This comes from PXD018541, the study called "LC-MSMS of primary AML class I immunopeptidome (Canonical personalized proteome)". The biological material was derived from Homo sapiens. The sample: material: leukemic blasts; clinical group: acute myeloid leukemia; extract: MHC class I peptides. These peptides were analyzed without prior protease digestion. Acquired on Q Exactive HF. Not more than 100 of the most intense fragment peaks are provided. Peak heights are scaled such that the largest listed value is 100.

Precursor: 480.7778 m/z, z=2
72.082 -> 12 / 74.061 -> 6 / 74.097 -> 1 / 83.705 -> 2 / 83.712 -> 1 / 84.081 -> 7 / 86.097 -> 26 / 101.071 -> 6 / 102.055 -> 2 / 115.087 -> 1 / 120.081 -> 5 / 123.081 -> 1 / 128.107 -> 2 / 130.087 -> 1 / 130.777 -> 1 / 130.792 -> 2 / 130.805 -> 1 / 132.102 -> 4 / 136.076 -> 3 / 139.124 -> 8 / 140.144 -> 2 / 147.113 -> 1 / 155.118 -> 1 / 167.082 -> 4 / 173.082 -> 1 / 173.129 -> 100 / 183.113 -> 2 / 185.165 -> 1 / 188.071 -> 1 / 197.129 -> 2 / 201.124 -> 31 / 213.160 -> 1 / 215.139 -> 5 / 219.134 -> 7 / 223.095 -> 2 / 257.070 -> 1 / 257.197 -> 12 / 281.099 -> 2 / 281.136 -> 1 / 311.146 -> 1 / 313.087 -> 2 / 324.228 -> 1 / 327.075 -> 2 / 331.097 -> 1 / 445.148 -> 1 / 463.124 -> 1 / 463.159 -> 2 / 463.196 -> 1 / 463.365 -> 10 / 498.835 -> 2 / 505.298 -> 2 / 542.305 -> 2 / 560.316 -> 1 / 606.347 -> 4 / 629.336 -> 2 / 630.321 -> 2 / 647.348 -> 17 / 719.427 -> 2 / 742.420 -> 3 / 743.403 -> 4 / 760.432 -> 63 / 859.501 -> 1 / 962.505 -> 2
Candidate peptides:
#1 TVLSRANSL | 99%
Formula: C40H73N13O14; Calculated monoisotopic mass: 959.5400 Da; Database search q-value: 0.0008; From protein: Signal peptidase complex subunit 3 (SPCS3, P61009); Order not fixed by the main ion series: R5-N7
Assigned peaks:
132.102,y1
219.134,y2
560.316,y5
647.348,y6
760.432,y7
859.501,y8
201.124,b2
742.420,b7
542.305,y5-H2O
629.336,y6-H2O
630.321,y6-NH3
743.403,y7-NH3
183.113,b2-H2O
74.061,a1
173.129,a2
185.165,int(VL-CO)
213.160,int(VL)
72.082,imm(V)
86.097,imm(L/I)